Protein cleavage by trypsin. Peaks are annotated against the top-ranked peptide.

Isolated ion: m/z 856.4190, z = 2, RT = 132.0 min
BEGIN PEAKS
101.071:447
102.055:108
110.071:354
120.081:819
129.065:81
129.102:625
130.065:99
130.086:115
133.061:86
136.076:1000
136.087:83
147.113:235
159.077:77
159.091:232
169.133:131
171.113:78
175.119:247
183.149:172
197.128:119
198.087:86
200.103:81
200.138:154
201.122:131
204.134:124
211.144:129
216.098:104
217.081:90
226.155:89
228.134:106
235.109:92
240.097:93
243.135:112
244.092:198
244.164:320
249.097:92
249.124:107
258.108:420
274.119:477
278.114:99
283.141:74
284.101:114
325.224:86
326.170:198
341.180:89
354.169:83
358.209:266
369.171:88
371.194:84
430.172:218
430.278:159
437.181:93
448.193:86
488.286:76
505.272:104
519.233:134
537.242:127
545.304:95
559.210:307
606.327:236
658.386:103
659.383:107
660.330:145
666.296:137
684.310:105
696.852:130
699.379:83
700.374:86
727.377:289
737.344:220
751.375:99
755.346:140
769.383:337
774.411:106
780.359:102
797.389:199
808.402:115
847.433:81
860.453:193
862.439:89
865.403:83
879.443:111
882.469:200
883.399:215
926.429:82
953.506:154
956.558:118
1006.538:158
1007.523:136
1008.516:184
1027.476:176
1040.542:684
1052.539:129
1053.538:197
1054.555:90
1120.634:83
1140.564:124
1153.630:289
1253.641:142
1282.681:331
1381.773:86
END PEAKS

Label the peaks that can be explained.
| m/z | ion |
|---|---|
| 147.113 | y_1+ +K |
| 244.164 | y_2+ +P |
| 358.209 | y_3+ +N |
| 505.272 | y_4+ +F |
| 606.327 | y_5+ +T |
| 769.383 | y_6+ +Y |
| 882.469 | y_7+ +L |
| 953.506 | y_8+ +A |
| 1040.542 | y_9+ +S |
| 1153.630 | y_10+ +I |
| 1282.681 | y_11+ +E |
| 430.172 | b_3+ +DWQ |
| 559.210 | b_4+ +E |
| 129.102 | y_1-H2O+ |
| 130.086 | y_1-NH3+ |
| 226.155 | y_2-H2O+ |
| 341.180 | y_3-NH3+ |
| 751.375 | y_6-H2O+ |
| 696.852 | y_12-H2O++ |
| 284.101 | b_2-H2O+ |
| 926.429 | b_8-NH3+ |
| 274.119 | a_2+ |
| 371.194 | QEI internal |
| 101.071 | immonium Q |
| 102.055 | immonium E |
| 120.081 | immonium F |
| 136.076 | immonium Y |
| 159.091 | immonium W |

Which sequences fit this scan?
- DWQEISALYTFNPK (0.99)
Probable second peptide in the scan: EGAAHAFAQYNLDQFTPVKIEGYEDQVLITEHGDLGNGK [z=5] - y_2+ 204.134, b_3+ 258.108, y_5+ 488.286, b_6+ 537.242, y_7+ 660.330, b_7+ 684.310, b_8+ 755.346, y_8+ 797.389, b_9+ 883.399, y_10+ 1027.476, y_11+ 1140.564, y_12+ 1253.641